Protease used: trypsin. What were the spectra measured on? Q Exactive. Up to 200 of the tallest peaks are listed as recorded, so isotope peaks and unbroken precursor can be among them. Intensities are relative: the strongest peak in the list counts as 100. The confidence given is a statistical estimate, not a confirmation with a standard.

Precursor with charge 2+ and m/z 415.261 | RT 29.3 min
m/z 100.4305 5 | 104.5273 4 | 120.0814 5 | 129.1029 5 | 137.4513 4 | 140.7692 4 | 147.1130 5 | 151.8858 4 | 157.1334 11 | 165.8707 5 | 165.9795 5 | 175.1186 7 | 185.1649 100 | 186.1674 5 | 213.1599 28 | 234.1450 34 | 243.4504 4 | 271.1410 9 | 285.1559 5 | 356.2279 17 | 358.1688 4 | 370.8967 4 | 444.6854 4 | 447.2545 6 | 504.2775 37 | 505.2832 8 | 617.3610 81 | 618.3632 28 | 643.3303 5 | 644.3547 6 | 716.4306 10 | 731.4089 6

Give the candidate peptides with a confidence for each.
IVLGGGVSK, very high

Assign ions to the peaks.
147.1130 → y1
234.1450 → y2
447.2545 → y5
504.2775 → y6
617.3610 → y7
716.4306 → y8
213.1599 → b2
129.1029 → y1-H2O
185.1649 → a2
271.1410 → int GGGV
285.1559 → int LGGG
186.1674 → a2 isotope
505.2832 → y6 isotope
618.3632 → y7 isotope

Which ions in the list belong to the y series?
y1, y2, y5, y6, y7 and y8.

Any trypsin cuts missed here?
Zero missed sites.

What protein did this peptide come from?
Glucokinase (glcK, A0AAP3YC41), residues 257 to 265 (shared; other genes: 1).

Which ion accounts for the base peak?
It is a2 at m/z 185.1649: the first 2 residues (IV), charge 1+, minus CO.